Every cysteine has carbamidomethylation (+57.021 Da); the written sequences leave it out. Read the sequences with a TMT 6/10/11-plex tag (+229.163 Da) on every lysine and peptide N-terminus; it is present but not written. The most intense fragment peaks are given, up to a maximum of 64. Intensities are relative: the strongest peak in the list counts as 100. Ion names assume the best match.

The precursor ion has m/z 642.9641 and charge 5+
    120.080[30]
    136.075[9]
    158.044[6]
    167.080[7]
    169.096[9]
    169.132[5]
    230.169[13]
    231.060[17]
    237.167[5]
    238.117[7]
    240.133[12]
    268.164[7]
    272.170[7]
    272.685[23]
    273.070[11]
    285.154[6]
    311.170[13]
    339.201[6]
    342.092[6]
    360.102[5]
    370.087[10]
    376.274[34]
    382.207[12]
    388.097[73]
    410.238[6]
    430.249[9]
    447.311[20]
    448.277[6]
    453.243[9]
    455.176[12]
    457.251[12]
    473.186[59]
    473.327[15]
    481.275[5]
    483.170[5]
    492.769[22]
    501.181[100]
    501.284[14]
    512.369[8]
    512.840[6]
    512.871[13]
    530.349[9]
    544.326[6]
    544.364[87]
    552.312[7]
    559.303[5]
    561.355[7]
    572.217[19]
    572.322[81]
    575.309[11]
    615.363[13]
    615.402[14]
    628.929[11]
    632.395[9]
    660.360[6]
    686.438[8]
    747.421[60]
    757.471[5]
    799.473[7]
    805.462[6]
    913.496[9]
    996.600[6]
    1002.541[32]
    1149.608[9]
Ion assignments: {"376.274": "y1 +K", "447.311": "y2 +A", "544.364": "y3 +P", "272.685": "y3++", "615.402": "y4 +A", "686.438": "y5 +A", "757.471": "y6 +A", "996.600": "y9 +PAA", "448.277": "b2 +AF", "561.355": "b3 +L", "632.395": "b4 +A", "747.421": "b5 +D", "1002.541": "b8 +PSA", "1149.608": "b9 +F", "913.496": "b7-H2O", "240.133": "AAP internal", "268.164": "APV internal", "285.154": "AAAA internal", "311.170": "AAAP internal", "339.201": "AAPV internal", "382.207": "PAAAA internal", "410.238": "PVAAA internal", "453.243": "PAAAAA internal", "120.080": "Imm-F", "230.169": "intact tag"}
Putative peptide: AFLADPSAFVAAAPVAAATTAAPAAAAAPAK - 90%
Molecular formula: C142[13C]8H238N34[15N]2O41 | Theoretical neutral mass: 3209.7854 Da | Precursor error: -0.4 ppm | Cleavages seen: 13 of 30 | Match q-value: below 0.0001 | From protein: Large ribosomal subunit protein uL10 (RPLP0, A0ABI7ZXW2) | Position in protein: 205-235 | Neutral mass: 3209.784 Da

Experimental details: The sample was taken from Felis catus. Conditions of this sample: material: kidney cortex. The sample was digested using trypsin. MS/MS acquired on Orbitrap Fusion Lumos.